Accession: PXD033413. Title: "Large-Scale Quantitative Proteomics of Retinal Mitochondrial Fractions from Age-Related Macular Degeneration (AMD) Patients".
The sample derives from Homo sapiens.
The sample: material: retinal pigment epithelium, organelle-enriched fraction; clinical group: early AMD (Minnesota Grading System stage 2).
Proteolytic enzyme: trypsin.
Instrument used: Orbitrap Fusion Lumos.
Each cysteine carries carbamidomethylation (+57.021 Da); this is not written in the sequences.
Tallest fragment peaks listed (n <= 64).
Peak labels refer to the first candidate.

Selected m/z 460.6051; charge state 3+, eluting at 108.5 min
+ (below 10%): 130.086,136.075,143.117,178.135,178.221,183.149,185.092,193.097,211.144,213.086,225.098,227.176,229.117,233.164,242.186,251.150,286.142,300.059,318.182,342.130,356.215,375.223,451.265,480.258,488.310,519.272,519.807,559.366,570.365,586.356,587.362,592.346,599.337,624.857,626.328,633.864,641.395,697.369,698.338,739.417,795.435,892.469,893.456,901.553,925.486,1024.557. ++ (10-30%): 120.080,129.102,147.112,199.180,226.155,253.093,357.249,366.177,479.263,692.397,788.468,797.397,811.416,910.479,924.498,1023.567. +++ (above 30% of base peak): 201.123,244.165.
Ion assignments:
y1	147.11
y2	244.17
y3	357.25
y5	570.37
y6	641.40
y7	788.47
y8	901.55
y9^2	519.81
y11^2	633.86
b2	227.18
b4	479.26
b5	592.35
b6	739.42
b8	924.50
b9	1023.57
y1-18	129.10
y1-17	130.09
y2-18	226.16
y11-18^2	624.86
a2	199.18
a4	451.27
IP-28 internal	183.15
LD-28 internal	201.12
IP internal	211.14
DH-28 internal	225.10
LD internal	229.12
HL internal	251.15
DH internal	253.09
LDH internal	366.18
imm. F	120.08
Possible sequences:
* LLDHLFANVIPK (very high, 99%)
Modified residues: none; Elemental formula: C66H106N16O16; Monoisotopic mass: 1378.7973 Da; Mass error: -2.8 ppm; Bonds covered: 11 of 11; Protein match: Dimethylglycine dehydrogenase, mitochondrial (DMGDH, Q9UI17); Position in protein: 550-561; Protein's organism: Homo sapiens; Neutral mass: 1378.793 Da